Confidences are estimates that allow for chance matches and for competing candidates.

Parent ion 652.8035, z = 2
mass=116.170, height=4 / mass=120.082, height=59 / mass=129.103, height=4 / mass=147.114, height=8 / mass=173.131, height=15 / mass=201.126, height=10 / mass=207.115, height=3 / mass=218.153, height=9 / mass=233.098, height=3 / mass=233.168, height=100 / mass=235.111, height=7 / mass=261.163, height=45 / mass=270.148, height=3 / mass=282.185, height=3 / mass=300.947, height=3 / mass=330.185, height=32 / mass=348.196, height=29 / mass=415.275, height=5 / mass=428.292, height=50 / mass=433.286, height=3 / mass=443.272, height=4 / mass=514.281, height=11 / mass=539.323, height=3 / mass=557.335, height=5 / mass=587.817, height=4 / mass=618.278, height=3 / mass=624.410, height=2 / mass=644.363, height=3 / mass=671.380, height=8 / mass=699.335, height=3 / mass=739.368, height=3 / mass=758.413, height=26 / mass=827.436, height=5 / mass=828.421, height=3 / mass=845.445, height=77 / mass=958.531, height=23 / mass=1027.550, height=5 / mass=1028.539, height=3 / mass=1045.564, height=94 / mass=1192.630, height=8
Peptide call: EMASFASEFTGK [toss-up]
Peak annotations:
120.082 immonium F
129.103 y1-H2O
147.114 y1
233.098 a2
739.368 y7

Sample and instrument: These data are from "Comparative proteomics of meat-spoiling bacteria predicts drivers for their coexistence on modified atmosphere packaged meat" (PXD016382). The peptides come from proteins digested with trypsin. Fragmentation by HCD; spectra measured on Q Exactive HF-X.